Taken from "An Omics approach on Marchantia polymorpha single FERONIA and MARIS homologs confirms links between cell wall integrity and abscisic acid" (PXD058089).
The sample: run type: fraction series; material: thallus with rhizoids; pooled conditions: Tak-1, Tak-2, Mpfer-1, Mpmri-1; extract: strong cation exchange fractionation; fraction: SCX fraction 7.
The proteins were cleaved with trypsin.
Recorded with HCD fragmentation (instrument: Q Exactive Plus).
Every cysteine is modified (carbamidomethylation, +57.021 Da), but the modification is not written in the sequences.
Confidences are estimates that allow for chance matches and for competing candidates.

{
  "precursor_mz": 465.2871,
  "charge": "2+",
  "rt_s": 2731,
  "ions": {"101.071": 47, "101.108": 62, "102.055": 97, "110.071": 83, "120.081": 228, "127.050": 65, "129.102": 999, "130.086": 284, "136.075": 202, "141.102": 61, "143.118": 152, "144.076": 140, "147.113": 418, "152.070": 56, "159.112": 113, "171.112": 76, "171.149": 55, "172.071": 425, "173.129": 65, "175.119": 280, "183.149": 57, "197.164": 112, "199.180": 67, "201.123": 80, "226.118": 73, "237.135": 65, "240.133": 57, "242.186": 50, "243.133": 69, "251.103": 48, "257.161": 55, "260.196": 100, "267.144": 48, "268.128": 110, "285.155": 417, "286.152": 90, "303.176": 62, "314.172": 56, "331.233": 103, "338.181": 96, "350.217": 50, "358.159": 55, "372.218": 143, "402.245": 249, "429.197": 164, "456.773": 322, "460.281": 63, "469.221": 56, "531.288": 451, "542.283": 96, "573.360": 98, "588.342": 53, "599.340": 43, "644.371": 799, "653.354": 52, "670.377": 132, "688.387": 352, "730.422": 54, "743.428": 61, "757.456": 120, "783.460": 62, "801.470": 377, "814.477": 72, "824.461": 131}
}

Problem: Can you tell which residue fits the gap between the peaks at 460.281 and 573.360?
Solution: The two peaks differ by 113.079; this matches leucine or isoleucine (L/I), residue mass 113.084.

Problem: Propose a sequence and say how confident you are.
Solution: KLDIEAIK
Posterior probability: 0.99

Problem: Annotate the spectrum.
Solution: 101.108 a1 | 102.055 E immonium | 129.102 y1-H2O | 130.086 y1-NH3 | 147.113 y1 | 242.186 b2 | 260.196 y2 | 314.172 int IEA | 331.233 y3 | 358.159 int DIE | 429.197 int DIEA | 456.773 p-NH3^2 | 460.281 y4 | 573.360 y5 | 599.340 b5 | 653.354 b6-NH3 | 670.377 b6 | 688.387 y6 | 783.460 b7 | 801.470 y7
Probably mixed in: NGLLEVQR, 2+, precursor 464.76. Ions: 172.071 b2 | 175.119 y1 | 285.155 b3 | 303.176 y2 | 402.245 y3 | 531.288 y4 | 644.371 y5 | 757.456 y6 | 814.477 y7